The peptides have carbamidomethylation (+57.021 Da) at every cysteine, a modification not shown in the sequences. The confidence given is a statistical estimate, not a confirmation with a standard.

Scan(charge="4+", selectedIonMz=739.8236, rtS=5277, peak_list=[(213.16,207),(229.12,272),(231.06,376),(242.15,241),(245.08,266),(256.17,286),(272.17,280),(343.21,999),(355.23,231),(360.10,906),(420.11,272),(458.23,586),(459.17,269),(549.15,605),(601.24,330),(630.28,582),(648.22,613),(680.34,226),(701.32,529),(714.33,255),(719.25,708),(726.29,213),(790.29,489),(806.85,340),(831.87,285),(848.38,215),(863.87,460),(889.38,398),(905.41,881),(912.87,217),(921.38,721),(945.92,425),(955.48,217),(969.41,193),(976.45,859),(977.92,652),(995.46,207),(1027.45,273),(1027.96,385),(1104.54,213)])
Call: [Acetyl]-M[Oxidation]DDEVAALVIDNGSGM[Oxidation]CKAGFAGDDAPR (almost certain)
Modified residues: acetylation on the N-terminus, oxidation on M1 and oxidation on M16
Molecular formula: C120H190N34O47S3
Theoretical neutral mass: 2955.2685 Da
Share of listed intensity explained: 94%
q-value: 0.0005
Observed mass: 2955.265 Da
Marked peaks: 272.17 = y2 | 343.21 = y3 | 458.23 = y4 | 630.28 = y6 | 701.32 = y7 | 848.38 = y8 | 905.41 = y9 | 976.45 = y10 | 1104.54 = y11 | 806.85 = y16++ | 863.87 = y17++ | 921.38 = y18++ | 977.92 = y19++ | 1027.45 = y20++ | 420.11 = b3 | 549.15 = b4 | 648.22 = b5 | 719.25 = b6 | 790.29 = b7 | 831.87 = y17-CH4SO++ | 889.38 = y18-CH4SO++ | 912.87 = y18-NH3++ | 945.92 = y19-CH4SO++ | 969.41 = y19-NH3++ | 995.46 = y20-CH4SO++ | 726.29 = b7-CH4SO | 213.16 = internal LV | 229.12 = internal EV | 231.06 = internal DD | 242.15 = internal VAA | 245.08 = internal DE | 256.17 = internal AAL | 355.23 = internal VAAL | 360.10 = internal DDE | 459.17 = internal DDEV | 1027.96 = y20++ iso1

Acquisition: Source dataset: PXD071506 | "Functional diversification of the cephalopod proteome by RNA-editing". Species listed for the study: Homo sapiens and Doryteuthis pealeii. Proteins were digested with trypsin. MS instrument: Orbitrap Exploris 480 | fragmentation: HCD.